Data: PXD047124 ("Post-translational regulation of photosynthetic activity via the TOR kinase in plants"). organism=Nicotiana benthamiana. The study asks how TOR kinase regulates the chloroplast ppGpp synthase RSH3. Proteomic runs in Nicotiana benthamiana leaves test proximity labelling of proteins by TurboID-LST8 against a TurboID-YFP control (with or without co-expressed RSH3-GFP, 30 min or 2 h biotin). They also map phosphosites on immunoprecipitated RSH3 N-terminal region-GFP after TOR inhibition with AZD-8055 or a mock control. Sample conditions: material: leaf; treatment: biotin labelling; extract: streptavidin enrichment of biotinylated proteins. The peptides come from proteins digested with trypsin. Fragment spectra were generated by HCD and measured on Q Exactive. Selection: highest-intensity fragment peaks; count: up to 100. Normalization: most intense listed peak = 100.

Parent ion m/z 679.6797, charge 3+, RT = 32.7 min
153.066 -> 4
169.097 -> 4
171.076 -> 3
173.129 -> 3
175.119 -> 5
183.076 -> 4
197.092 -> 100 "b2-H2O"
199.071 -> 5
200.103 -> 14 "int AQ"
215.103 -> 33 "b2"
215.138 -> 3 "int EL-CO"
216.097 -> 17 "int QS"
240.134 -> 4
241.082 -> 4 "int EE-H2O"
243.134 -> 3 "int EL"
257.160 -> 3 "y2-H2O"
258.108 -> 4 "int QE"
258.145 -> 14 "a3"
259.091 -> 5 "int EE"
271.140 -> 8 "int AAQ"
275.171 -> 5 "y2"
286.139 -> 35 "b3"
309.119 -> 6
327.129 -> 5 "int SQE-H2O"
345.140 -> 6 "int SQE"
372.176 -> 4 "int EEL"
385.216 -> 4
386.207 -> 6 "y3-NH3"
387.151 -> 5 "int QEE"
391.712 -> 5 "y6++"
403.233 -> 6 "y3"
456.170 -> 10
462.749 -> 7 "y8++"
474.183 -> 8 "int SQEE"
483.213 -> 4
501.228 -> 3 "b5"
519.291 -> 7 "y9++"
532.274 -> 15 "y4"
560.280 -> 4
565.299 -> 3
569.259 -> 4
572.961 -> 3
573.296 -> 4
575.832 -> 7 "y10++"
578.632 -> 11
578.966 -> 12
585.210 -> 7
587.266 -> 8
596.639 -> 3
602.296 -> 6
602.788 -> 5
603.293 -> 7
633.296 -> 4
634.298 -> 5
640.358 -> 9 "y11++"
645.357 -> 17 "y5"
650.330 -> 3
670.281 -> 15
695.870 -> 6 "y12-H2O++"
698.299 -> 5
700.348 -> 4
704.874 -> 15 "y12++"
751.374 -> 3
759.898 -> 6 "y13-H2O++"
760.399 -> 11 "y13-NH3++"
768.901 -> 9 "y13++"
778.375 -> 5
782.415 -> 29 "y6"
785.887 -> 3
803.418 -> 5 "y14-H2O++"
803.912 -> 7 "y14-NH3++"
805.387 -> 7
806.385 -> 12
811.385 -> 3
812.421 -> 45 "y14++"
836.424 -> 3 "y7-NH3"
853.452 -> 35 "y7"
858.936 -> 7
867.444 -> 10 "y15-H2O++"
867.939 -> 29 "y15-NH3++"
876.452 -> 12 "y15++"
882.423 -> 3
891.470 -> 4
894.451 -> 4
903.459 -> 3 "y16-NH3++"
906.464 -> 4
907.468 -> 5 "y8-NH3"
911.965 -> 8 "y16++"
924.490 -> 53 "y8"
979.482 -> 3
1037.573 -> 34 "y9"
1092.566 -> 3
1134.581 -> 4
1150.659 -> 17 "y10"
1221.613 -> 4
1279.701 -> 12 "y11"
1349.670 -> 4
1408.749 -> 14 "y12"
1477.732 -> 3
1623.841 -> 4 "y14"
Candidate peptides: {"[Acetyl]-TAAQSQEELLAAHLEQQK": "very strong, 99%"}
Molecular formula: C86H141N25O32
Mass error: -0.1 ppm
Explained intensity: 74%
Bond coverage: 15 of 17
Neutral mass: 2036.017 Da
Order taken from the database: T1-A2, Q17-K18